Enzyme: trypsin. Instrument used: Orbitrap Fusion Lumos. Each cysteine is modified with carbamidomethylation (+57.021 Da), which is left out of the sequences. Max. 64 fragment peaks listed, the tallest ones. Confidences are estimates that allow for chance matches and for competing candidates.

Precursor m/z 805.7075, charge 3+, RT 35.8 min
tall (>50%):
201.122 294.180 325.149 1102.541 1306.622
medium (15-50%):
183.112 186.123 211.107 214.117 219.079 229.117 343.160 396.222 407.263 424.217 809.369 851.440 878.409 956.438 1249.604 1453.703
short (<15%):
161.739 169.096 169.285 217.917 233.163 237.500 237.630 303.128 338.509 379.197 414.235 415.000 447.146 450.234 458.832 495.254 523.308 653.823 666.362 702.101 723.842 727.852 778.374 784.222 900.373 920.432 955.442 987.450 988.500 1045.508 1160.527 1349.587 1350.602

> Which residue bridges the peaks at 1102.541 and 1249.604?
The two peaks differ by 147.063; this matches phenylalanine (F), residue mass 147.068.

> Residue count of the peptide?
Its length is 22 residues.

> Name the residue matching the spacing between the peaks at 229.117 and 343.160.
A gap of 114.043 fits asparagine (N), residue mass 114.043.

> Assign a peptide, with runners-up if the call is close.
EVNVAM(ox)SNTFGFGGHNACVLFK (confidence 0.99)

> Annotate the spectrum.
294.180: y(2)
407.263: y(3)
666.362: y(5)
851.440: y(7)
988.500: y(8)
1102.541: y(10)
1249.604: y(11)
1306.622: y(12)
653.823: y(12)^2
1453.703: y(13)
878.409: y(16)^2
987.450: y(18)^2
229.117: b(2)
343.160: b(3)
211.107: b(2)-H2O
325.149: b(3)-H2O
424.217: b(4)-H2O
495.254: b(5)-H2O
201.122: a(2)
186.123: VN-CO internal
214.117: VN internal
219.079: AM(ox) internal
303.128: SNT internal

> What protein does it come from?
3-oxoacyl-[acyl-carrier-protein] synthase 2 (Fjoh_1138, A5FKU8), residues 405 to 426.

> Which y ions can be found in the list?
y2, y3, y5, y7, y8, y10, y11, y12, y13, y16 and y18.